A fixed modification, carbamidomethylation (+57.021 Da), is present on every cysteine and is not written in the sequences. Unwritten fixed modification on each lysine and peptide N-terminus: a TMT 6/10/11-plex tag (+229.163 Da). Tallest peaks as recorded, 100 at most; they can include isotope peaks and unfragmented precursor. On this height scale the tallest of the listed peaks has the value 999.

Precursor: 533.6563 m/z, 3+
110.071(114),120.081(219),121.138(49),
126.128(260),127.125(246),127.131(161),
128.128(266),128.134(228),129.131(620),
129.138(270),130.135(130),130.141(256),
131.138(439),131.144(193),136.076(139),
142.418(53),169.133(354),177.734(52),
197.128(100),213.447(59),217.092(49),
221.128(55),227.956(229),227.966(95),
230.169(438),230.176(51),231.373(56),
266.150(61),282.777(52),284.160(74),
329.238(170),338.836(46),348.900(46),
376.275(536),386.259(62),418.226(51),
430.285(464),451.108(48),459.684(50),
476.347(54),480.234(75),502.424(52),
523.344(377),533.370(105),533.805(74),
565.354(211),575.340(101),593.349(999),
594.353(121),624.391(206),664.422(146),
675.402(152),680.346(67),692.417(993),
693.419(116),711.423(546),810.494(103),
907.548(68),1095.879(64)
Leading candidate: VTYVPVSTFK
Posterior probability: 0.99
Next best: none in contention
Mass error: -0.9 ppm | Share of listed intensity explained: 84% | Source protein: Large ribosomal subunit protein eL31 (RpL31, Q9V597) | Position in protein: 103-112
Assigned peaks: 376.275 (y1), 523.344 (y2), 624.391 (y3), 711.423 (y4), 810.494 (y5), 907.548 (y6), 329.238 (b1), 430.285 (b2), 593.349 (b3), 692.417 (b4), 575.340 (b3-H2O), 565.354 (a3), 664.422 (a4), 169.133 (internal VP-CO), 197.128 (internal VP), 266.150 (internal PVS-H2O), 284.160 (internal PVS), 120.081 (imm F), 136.076 (imm Y), 230.169 (whole tag), 126.128 (reporter ion), 127.125 (reporter ion), 127.131 (reporter ion), 128.128 (reporter ion), 128.134 (reporter ion), 129.131 (reporter ion), 129.138 (reporter ion), 130.135 (reporter ion), 130.141 (reporter ion), 131.138 (reporter ion), 131.144 (reporter ion), 594.353 (b3 13C), 693.419 (b4 13C)

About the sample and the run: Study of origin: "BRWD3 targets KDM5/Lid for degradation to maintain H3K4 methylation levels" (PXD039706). The origin of the sample is Drosophila melanogaster. Sample details: material: embryos; time: 18-24 h after egg laying; extract: anti-HA immunoprecipitation; mixed conditions: BRWD3-HA IP and Oregon-R control IP, 3 replicates each. Digestion enzyme: trypsin. Measured on Orbitrap Fusion (HCD).